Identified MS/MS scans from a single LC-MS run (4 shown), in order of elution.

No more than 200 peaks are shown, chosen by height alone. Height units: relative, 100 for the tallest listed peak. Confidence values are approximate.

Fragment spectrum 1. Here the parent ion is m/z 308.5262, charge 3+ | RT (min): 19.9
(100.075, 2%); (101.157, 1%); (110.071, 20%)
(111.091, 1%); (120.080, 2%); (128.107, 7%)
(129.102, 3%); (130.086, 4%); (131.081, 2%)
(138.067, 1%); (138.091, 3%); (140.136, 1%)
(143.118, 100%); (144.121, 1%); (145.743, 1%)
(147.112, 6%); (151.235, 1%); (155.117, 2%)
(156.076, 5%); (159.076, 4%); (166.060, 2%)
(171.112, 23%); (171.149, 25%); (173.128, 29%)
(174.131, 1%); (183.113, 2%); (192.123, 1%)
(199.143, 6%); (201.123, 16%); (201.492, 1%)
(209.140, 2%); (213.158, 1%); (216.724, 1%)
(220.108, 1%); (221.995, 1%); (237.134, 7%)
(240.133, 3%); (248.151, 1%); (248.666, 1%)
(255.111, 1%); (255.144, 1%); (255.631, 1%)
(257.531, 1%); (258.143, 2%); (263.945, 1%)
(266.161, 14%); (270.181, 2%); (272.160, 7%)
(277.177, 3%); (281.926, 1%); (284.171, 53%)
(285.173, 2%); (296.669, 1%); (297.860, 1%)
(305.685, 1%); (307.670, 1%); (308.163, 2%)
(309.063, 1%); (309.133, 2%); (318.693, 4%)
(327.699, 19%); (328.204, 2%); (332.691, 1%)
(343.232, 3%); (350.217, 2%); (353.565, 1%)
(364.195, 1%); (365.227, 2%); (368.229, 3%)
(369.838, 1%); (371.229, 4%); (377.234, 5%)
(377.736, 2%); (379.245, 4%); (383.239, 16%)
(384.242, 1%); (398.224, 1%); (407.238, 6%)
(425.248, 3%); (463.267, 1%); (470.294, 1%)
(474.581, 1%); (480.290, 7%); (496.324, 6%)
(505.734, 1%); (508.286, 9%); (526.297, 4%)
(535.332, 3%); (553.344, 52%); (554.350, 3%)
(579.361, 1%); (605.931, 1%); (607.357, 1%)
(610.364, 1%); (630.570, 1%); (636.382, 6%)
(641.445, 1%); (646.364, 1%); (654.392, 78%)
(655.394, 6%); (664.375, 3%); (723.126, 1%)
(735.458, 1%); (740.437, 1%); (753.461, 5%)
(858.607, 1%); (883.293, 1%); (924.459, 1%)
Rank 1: AVVTGLVHK
Certainty: 0.99
Mass error: -3.5 ppm
Annotated peaks: 147.112 = y1, 284.171 = y2, 383.239 = y3, 192.123 = y3 2+, 496.324 = y4, 248.666 = y4 2+, 553.344 = y5, 277.177 = y5 2+, 654.392 = y6, 327.699 = y6 2+, 753.461 = y7, 377.234 = y7 2+, 171.112 = b2, 270.181 = b3, 371.229 = b4, 129.102 = y1-H2O, 130.086 = y1-NH3, 266.161 = y2-H2O, 365.227 = y3-H2O, 636.382 = y6-H2O, 318.693 = y6-H2O 2+, 368.229 = y7-H2O 2+, 143.118 = a2, 343.232 = a4, 131.081 = internal-TG-CO, 159.076 = internal-TG, 171.149 = internal-VV-CO, 173.128 = internal-VT-CO, 183.113 = internal-VT-H2O, 199.143 = internal-VV, 201.123 = internal-VT, 209.140 = internal-VH-CO, 213.158 = internal-LV, 237.134 = internal-VH, 240.133 = internal-VTG-H2O, 258.143 = internal-VTG, 272.160 = internal-TGL, 350.217 = internal-LVH, 407.238 = internal-GLVH, 110.071 = immonium H, 144.121 = a2 isotope, 174.131 = internal-VT-CO isotope, 285.173 = y2 isotope, 328.204 = y6 2+ isotope, 377.736 = y7 2+ isotope, 384.242 = y3 isotope, 554.350 = y5 isotope, 655.394 = y6 isotope

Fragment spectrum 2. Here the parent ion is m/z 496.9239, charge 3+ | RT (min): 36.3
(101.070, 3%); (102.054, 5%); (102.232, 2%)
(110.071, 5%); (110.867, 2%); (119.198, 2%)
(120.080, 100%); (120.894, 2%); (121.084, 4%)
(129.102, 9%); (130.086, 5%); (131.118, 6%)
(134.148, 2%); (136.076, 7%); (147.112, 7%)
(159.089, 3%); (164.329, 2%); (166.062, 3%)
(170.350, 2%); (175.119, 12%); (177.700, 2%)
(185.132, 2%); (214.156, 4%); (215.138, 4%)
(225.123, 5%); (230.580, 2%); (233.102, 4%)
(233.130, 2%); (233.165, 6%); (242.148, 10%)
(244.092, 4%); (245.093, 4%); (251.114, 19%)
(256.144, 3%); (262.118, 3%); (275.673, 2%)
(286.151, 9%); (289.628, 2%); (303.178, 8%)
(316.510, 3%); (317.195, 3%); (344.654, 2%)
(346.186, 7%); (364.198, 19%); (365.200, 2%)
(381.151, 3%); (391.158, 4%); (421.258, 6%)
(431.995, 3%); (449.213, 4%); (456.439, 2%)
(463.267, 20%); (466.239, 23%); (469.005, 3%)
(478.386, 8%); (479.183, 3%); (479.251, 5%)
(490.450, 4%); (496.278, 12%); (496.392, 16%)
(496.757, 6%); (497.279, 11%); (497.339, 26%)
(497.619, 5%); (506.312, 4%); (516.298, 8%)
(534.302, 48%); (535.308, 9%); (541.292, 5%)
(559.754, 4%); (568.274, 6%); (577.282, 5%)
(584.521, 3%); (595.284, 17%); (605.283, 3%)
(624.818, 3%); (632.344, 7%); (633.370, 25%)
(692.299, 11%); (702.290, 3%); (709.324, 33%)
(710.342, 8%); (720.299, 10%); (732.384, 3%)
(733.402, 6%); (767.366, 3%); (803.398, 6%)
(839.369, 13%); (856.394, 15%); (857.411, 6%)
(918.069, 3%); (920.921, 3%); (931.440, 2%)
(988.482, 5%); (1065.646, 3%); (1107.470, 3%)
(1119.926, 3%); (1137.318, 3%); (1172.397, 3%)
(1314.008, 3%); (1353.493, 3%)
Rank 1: (ac)-AHLVAVFNEYQR
Certainty: 0.99
Mass error: -1.5 ppm
Annotated peaks: 175.119 = y1, 303.178 = y2, 466.239 = y3, 595.284 = y4, 709.324 = y5, 856.394 = y6, 251.114 = b2, 364.198 = b3, 463.267 = b4, 534.302 = b5, 633.370 = b6, 286.151 = y2-NH3, 449.213 = y3-NH3, 289.628 = y4-NH3 2+, 692.299 = y5-NH3, 839.369 = y6-NH3, 233.102 = b2-H2O, 346.186 = b3-H2O, 516.298 = b5-H2O, 244.092 = internal-NE, 262.118 = internal-FN, 391.158 = internal-FNE, 421.258 = internal-HLVA, 101.070 = immonium Q, 102.054 = immonium E, 110.071 = immonium H, 120.080 = immonium F, 136.076 = immonium Y, 121.084 = immonium F isotope, 365.200 = b3 isotope, 535.308 = b5 isotope

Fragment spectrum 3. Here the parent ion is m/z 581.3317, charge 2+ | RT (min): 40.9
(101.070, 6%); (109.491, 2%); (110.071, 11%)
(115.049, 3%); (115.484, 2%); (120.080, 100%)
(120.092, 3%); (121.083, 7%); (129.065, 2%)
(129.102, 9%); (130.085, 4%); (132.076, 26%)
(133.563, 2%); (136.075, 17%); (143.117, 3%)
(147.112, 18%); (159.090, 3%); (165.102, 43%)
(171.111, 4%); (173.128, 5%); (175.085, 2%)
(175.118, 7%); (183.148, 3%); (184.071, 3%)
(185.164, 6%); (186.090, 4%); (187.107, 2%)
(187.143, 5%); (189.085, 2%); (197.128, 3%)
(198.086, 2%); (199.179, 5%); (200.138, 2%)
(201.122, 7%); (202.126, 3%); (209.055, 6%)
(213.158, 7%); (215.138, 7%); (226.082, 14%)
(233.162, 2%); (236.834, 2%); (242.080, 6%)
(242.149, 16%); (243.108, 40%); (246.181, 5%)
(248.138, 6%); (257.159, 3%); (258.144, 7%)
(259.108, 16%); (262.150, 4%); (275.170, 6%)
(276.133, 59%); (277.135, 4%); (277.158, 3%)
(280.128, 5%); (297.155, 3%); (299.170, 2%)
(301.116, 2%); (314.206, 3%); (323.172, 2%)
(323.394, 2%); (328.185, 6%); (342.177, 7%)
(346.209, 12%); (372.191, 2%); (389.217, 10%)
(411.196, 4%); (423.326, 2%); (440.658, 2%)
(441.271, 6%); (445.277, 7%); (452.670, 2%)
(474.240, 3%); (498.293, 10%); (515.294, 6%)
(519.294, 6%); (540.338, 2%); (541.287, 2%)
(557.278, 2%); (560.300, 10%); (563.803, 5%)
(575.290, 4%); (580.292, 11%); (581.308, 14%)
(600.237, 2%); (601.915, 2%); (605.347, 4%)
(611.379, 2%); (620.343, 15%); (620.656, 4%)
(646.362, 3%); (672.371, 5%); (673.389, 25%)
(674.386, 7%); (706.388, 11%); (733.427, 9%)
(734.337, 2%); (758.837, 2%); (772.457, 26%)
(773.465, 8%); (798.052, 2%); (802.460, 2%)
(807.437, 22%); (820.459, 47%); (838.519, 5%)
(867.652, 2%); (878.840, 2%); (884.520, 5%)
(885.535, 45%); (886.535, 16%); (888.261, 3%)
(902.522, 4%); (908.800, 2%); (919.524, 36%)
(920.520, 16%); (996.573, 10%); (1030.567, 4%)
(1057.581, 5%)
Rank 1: FQLVLDVAQK with an M+1 precursor
Certainty: 0.90
Annotated peaks: 147.112 = y1, 275.170 = y2, 346.209 = y3, 445.277 = y4, 560.300 = y5, 673.389 = y6, 772.457 = y7, 885.535 = y8, 276.133 = b2, 389.217 = b3, 129.102 = y1-H2O, 130.085 = y1-NH3, 257.159 = y2-H2O, 258.144 = y2-NH3, 328.185 = y6-H2O 2+, 996.573 = y9-NH3, 498.293 = y9-H2O 2+, 259.108 = b2-NH3, 372.191 = b3-NH3, 248.138 = a2, 299.170 = internal-VAQ, 441.271 = internal-LVLD, 101.070 = immonium Q, 120.080 = immonium F, 121.083 = immonium F isotope, 277.135 = b2 isotope, 674.386 = y6 isotope, 773.465 = y7 isotope, 886.535 = y8 isotope

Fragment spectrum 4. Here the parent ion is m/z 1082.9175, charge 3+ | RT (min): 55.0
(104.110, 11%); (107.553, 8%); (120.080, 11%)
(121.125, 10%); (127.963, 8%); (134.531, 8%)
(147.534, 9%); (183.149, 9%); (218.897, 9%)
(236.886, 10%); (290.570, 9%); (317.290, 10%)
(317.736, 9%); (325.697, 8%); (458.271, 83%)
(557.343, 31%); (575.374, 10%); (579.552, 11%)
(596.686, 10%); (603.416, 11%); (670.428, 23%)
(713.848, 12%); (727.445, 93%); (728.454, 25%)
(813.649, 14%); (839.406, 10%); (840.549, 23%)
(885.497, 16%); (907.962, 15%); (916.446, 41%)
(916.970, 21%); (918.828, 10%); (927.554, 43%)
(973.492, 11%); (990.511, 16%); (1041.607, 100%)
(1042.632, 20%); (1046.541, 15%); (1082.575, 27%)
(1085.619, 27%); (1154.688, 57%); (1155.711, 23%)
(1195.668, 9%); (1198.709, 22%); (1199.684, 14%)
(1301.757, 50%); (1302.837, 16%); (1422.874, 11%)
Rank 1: PIDKFGLNTVLTTDNSDLFINSIGIVPSVR with an M+1 precursor
Certainty: 0.90
Annotated peaks: 458.271 = y4, 557.343 = y5, 670.428 = y6, 727.445 = y7, 927.554 = y9, 1041.607 = y10, 1154.688 = y11, 1301.757 = y12, 885.497 = b8, 1085.619 = b10, 916.446 = b17 2+, 1046.541 = b19 2+, 907.962 = b17-NH3 2+, 183.149 = a2, 120.080 = immonium F, 728.454 = y7 isotope

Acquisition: Organism: Homo sapiens. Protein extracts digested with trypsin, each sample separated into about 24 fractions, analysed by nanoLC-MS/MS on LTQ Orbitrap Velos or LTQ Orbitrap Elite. The digestion used trypsin. Fragmentation | HCD.